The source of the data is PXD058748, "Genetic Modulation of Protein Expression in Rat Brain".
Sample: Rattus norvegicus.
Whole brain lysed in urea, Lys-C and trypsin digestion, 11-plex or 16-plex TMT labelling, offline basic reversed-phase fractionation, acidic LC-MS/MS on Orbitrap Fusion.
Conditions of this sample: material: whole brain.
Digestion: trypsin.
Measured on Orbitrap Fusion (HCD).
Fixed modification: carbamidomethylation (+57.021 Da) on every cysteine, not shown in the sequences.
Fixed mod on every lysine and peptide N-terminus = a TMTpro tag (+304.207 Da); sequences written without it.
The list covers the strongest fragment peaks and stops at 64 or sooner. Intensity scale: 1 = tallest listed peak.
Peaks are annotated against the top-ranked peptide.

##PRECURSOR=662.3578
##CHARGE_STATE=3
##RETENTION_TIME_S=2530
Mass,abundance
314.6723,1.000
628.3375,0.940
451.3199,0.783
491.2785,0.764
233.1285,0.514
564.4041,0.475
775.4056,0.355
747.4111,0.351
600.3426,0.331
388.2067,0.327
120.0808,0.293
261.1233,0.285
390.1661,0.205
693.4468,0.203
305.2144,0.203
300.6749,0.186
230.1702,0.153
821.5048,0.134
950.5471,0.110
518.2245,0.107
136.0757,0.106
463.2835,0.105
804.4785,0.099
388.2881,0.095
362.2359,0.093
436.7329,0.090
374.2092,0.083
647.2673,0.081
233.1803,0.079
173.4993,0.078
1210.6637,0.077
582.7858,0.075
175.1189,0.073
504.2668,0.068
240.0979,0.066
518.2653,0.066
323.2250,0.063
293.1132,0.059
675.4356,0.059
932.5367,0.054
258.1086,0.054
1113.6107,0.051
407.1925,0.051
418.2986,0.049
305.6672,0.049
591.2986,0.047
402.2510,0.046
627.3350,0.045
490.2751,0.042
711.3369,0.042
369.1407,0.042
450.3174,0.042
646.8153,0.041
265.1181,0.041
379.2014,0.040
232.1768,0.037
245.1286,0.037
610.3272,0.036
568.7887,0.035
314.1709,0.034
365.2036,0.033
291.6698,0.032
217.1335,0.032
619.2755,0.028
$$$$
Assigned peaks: 451.3199 = y1, 564.4041 = y2, 693.4468 = y3, 821.5048 = y4, 950.5471 = y5, 1113.6107 = y6, 1210.6637 = y7, 362.2359 = b1, 491.2785 = b2, 628.3375 = b3, 314.6723 = b3++, 775.4056 = b4, 388.2067 = b4++, 436.7329 = b5++, 518.2653 = b6++, 582.7858 = b7++, 646.8153 = b8++, 711.3369 = b9++, 675.4356 = y3-H2O, 804.4785 = y4-NH3, 402.2510 = y4-H2O++, 932.5367 = y5-H2O, 610.3272 = b3-H2O, 305.6672 = b3-H2O++, 379.2014 = b4-H2O++, 463.2835 = a2, 600.3426 = a3, 747.4111 = a4, 217.1335 = internal-FP-CO, 233.1285 = internal-PY-CO, 240.0979 = internal-EQ-H2O, 245.1286 = internal-FP, 258.1086 = internal-EQ, 261.1233 = internal-PY, 265.1181 = internal-YE-CO, 293.1132 = internal-YE, 390.1661 = internal-PYE, 518.2245 = internal-PYEQ, 647.2673 = internal-PYEQE, 120.0808 = imm(F), 136.0757 = imm(Y), 305.2144 = tag ion
Best hit: GEHFPYEQEIK
Conf.: 99%
Other candidates: none close
PTMs: only the fixed ones
Formula: C79[13C]14H139N17[15N]4O26
Theoretical neutral mass: 1984.0551 Da
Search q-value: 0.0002
Protein's organism: Rattus norvegicus
Measured neutral mass: 1984.052 Da